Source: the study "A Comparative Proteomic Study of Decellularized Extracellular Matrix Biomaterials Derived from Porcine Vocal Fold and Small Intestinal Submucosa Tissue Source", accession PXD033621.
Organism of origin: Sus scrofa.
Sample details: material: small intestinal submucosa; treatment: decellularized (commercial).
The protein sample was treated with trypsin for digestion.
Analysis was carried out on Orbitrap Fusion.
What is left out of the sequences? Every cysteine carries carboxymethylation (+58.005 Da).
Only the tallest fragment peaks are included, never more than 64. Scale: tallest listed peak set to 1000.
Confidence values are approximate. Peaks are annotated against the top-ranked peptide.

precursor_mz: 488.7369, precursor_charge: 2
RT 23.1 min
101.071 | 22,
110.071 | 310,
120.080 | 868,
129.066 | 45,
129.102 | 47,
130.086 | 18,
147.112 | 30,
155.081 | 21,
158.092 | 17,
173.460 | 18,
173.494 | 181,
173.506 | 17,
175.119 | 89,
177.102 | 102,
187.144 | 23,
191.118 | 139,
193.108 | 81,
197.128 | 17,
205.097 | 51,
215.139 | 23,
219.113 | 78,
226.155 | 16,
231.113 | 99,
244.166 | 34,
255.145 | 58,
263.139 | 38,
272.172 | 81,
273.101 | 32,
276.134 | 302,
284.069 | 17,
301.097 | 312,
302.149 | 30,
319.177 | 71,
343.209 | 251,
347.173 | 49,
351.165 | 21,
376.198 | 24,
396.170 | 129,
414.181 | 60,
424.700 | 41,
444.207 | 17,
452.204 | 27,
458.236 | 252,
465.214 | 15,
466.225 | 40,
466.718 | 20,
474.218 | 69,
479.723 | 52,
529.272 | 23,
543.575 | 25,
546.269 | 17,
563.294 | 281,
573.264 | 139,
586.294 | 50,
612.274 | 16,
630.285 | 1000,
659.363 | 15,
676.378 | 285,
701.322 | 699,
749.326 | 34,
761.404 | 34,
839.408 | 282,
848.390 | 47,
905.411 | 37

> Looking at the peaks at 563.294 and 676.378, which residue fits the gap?
The gap equals 113.084 and corresponds to leucine or isoleucine (L/I), which has a residue mass of 113.084.

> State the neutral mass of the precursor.
M = (m/z − 1.00728) × 2 = 975.459 Da.

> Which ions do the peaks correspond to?
y1 (175.12); y5 (563.29); y6 (676.38); y7 (839.41); b2 (301.10); b3 (414.18); y1-NH3 (158.09); y5-NH3 (546.27); b3-H2O (396.17); a2 (273.10); imm H (110.07); imm F (120.08)

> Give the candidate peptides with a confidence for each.
HM(diox)LPSGFR
Probability correct: 90%

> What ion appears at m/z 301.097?
m/z 301.097 = b2; the first 2 residues (HM), charge 1+.

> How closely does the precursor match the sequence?
The m/z calculates to 488.7371, so the error is -0.4 ppm.

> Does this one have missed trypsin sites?
No missed sites.

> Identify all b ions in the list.
b2 and b3.